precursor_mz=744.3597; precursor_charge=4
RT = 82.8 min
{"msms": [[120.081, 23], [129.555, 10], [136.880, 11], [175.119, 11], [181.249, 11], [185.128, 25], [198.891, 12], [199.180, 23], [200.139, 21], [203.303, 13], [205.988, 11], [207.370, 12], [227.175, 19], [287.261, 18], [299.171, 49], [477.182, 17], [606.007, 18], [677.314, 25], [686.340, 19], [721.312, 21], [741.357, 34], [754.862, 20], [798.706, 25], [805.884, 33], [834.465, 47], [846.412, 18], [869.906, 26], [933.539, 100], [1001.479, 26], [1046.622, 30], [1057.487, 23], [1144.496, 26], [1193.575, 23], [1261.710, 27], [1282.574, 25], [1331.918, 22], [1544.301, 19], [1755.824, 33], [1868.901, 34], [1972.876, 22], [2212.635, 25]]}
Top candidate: IANINGMFNMLEQQIIHSQDM(ox)AHFR
Assignment confidence: 0.90
Molecular formula: C128H200N38O38S3
Share of listed intensity explained: 33%
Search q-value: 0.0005
Peak labels: 175.119 y1, 677.314 y5, 1144.496 y9, 1755.824 y14, 1868.901 y15, 1057.487 y17 2+, 185.128 b2, 299.171 b3, 1193.575 y10-CH4SO, 741.357 y12-NH3 2+, 869.906 y14-NH3 2+, 120.081 immonium F

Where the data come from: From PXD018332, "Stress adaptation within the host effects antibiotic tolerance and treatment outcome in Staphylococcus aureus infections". Material from Staphylococcus aureus was analysed. Sample details: extract: insoluble protein fraction, trypsin digest. The sample was digested using trypsin. Instrument used: Q Exactive.